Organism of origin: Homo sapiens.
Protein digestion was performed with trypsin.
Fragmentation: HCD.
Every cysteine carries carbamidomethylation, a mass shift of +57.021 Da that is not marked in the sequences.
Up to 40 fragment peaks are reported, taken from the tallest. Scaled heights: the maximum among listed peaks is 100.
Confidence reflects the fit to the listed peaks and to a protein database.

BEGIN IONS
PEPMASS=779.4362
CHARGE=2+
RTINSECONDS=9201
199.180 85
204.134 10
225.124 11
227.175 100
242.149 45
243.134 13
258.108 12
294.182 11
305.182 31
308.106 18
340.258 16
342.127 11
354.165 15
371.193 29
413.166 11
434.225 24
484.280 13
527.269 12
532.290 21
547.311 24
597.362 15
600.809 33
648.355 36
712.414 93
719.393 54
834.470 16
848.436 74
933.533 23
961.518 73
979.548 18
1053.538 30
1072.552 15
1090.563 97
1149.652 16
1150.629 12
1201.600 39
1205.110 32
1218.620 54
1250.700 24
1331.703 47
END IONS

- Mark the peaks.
  204.13: y2, 305.18: y3, 434.23: y4, 547.31: y5, 648.36: y6, 719.39: y7, 848.44: y8, 961.52: y9, 1090.56: y10, 1218.62: y11, 1331.70: y12, 227.18: b2, 340.26: b3, 597.36: b5, 1072.55: y10-H2O, 1201.60: y11-NH3, 600.81: y11-H2O^2, 199.18: a2, 242.15: int. LQ, 243.13: int. Q[Deamidated]L, 258.11: int. QQ[Deamidated], 371.19: int. LQQ[Deamidated], 484.28: int. LLQQ[Deamidated]

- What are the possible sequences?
  LLLQQ[Deamidated]LEATLETGK
Confidence: 98%

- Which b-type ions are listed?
  b2, b3 and b5.

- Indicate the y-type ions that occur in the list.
  y2, y3, y4, y5, y6, y7, y8, y9, y10, y11 and y12.

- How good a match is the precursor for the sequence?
  Error -5.3 ppm vs. calculated m/z 779.4403.

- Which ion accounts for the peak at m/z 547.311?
  m/z 547.311 is assigned as y5, that is, the last 5 residues (LETGK), charge 1+.